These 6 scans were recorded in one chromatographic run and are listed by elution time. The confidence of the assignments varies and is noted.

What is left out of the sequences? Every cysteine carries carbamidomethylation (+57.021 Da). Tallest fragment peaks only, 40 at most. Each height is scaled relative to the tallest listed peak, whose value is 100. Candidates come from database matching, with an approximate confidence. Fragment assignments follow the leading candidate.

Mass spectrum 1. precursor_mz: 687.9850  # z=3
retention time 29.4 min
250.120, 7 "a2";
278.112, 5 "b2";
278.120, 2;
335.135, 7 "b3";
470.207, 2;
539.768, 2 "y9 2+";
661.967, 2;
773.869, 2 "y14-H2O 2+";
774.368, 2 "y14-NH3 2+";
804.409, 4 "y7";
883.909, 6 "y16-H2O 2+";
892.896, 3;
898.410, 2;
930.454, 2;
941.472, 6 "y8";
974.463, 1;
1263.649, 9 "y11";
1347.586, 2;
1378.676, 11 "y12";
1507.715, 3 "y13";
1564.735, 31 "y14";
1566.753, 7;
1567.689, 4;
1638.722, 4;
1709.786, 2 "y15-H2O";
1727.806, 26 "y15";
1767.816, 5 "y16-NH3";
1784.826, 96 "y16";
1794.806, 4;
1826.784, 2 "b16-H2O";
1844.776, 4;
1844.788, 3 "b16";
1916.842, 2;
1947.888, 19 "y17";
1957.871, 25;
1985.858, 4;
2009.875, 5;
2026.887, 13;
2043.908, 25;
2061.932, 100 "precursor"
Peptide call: NYGYGEDGKHHETNLEAK 0.99

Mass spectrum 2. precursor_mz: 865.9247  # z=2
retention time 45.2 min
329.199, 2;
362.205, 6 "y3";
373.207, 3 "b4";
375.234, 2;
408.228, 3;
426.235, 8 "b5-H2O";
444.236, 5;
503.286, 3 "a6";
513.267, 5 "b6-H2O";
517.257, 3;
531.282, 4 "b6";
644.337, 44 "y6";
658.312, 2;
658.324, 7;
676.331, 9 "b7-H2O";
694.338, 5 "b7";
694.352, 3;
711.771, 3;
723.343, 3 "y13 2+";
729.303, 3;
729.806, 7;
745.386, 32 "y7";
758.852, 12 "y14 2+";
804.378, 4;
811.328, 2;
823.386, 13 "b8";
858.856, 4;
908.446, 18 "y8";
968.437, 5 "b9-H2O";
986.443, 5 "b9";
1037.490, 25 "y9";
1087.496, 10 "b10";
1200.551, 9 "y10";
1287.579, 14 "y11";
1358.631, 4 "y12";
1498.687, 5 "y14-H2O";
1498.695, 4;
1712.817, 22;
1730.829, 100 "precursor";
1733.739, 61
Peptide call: TLASASYEYTPNASQK 0.90

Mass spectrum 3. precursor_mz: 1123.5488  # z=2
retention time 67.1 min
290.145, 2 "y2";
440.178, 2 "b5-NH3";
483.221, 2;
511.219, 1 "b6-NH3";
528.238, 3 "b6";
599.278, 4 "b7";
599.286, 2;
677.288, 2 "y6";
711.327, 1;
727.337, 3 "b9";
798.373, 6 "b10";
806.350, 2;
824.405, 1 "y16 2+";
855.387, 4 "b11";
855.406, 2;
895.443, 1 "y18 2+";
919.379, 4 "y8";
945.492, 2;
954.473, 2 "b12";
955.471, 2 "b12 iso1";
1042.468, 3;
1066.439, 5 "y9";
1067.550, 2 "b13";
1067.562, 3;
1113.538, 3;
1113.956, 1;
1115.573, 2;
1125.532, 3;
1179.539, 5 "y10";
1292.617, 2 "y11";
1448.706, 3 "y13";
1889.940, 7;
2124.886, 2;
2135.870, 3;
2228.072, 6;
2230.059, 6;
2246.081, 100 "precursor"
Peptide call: AENAAAAGAAGVIIFNQGNTDDR 0.99

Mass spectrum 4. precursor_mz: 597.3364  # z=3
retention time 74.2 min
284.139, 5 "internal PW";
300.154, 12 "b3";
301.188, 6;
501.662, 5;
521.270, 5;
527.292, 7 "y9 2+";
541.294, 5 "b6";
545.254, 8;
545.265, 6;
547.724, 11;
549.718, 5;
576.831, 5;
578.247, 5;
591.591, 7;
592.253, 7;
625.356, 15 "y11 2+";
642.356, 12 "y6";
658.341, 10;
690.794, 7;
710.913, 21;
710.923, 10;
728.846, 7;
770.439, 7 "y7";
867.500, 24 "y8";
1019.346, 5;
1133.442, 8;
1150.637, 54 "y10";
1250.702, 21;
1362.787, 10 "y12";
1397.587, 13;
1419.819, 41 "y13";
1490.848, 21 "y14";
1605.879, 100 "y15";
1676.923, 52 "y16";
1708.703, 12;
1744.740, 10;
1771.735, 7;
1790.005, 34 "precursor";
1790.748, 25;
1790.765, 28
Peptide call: LADAGLVPWPKPGELAR 0.99

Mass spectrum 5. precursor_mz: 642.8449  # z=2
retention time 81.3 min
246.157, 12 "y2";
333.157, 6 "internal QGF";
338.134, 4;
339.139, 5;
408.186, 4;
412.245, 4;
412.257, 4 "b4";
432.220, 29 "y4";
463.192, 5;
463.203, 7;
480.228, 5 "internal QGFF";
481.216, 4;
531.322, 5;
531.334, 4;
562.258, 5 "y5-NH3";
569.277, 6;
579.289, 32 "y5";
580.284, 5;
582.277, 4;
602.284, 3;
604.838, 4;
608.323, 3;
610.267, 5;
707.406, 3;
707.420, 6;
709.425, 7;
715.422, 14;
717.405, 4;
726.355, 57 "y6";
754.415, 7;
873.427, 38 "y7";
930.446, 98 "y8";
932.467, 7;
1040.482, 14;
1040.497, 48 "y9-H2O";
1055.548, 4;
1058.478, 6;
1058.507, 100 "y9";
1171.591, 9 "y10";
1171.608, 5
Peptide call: ILQGFFFADAR 0.65; else LLQGFFFADAR 0.30

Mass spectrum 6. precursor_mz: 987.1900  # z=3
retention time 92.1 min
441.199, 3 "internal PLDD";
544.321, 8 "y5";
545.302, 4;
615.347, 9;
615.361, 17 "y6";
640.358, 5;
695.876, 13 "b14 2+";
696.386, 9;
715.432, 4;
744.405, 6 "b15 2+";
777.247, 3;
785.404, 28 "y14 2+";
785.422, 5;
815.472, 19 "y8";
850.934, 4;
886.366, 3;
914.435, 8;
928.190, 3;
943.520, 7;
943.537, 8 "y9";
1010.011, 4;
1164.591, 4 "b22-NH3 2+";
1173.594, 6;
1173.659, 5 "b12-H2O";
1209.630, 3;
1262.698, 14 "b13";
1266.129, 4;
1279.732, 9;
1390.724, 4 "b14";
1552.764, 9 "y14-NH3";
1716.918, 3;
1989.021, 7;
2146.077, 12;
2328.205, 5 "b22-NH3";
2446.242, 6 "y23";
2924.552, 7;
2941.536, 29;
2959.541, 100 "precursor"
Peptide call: ILGMVPHATISAAQPLDDWQTVANAALR 0.90

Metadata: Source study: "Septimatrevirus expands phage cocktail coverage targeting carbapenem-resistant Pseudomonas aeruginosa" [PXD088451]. Proteins were cut into peptides with trypsin. Instrument = timsTOF HT.